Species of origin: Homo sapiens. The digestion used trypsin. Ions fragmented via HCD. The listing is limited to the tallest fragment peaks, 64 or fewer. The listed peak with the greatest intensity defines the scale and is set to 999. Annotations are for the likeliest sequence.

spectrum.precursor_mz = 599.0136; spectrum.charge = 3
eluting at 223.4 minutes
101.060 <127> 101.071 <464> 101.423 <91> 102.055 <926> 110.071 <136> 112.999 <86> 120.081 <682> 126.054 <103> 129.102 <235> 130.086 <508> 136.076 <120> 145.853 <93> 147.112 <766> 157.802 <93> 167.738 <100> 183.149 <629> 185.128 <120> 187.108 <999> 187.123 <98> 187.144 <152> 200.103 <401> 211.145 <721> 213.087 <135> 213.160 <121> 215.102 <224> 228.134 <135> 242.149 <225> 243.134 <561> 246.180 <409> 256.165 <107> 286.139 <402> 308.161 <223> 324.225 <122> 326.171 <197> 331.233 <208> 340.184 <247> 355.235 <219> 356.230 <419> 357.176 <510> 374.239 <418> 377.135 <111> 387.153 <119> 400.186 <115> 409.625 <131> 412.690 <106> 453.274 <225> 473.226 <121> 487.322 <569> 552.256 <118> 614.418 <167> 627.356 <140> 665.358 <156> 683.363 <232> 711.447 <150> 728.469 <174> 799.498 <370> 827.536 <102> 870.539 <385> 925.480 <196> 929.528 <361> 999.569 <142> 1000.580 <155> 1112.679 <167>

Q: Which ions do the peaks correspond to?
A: [(147.112, "y1 +K"), (246.180, "y2 +V"), (374.239, "y3 +Q"), (487.322, "y4 +L"), (728.469, "y6 +QL"), (799.498, "y7 +A"), (870.539, "y8 +A"), (999.569, "y9 +Q[Deamidated]"), (1112.679, "y10 +I"), (473.226, "b4"), (683.363, "b6 +PL"), (925.480, "b8 +IQ[Deamidated]"), (129.102, "y1-H2O"), (130.086, "y1-NH3"), (711.447, "y6-NH3"), (356.230, "y6-NH3 2+"), (213.087, "b2-H2O"), (326.171, "b3-H2O"), (552.256, "b5-H2O"), (665.358, "b6-H2O"), (102.055, "a1"), (324.225, "int(PLI)"), (340.184, "int(LEP)"), (355.235, "int(QLL)"), (101.071, "Imm-Q"), (1000.580, "y9 isotope")]

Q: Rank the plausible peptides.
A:
  ETLEPLIQ[Deamidated]AAQLLQVK, probable, 95%

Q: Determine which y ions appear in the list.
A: y1, y2, y3, y4, y6, y7, y8, y9 and y10.

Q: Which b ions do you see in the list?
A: b4, b6 and b8.

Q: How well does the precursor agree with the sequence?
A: The theoretical m/z is 599.0119, which gives an error of +2.8 ppm.